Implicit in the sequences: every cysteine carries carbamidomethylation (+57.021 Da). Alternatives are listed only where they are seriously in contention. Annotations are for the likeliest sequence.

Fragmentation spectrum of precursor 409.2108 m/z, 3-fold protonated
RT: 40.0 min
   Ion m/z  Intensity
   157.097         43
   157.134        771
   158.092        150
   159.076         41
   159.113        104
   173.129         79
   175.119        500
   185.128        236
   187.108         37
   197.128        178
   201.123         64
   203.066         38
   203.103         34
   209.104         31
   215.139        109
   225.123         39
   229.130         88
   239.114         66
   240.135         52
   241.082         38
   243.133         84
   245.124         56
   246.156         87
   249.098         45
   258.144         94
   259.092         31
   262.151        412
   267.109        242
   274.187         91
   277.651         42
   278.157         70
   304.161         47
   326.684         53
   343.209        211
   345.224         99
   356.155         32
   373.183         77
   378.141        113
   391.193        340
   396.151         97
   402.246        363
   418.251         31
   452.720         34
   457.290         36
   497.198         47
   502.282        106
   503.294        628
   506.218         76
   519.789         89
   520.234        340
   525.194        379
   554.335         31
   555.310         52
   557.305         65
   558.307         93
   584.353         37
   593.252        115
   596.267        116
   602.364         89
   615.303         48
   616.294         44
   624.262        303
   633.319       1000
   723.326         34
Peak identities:
- y1, 175.119
- y2, 246.156
- y3, 345.224
- y4, 402.246
- y5, 503.294
- y6, 602.364
- b2, 267.109
- b3, 396.151
- b4, 525.194
- b5, 624.262
- b6, 723.326
- y1-NH3, 158.092
- y2-NH3, 229.130
- y6-H2O, 584.353
- b2-H2O, 249.098
- b3-H2O, 378.141
- a2, 239.114
- a4, 497.198
- a5, 596.267
- VTG-H2O internal, 240.135
- VTG internal, 258.144
Assignment: HEEEVVTGVAR, confident
Modifications: none | Formula: C51H84N16O19 | Bond coverage: 9 of 10 | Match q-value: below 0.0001 | From protein: D-beta-hydroxybutyrate dehydrogenase (bdh-2, Q5LPM5)

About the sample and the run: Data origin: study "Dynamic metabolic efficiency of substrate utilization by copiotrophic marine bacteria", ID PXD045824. The study covers Alteromonas macleodii and Ruegeria pomeroyi DSS-3. Sample details: strain: DSS-3; material: cells; medium: glucose + acetate. Enzyme used for proteolysis: trypsin. Data were collected on Orbitrap Fusion.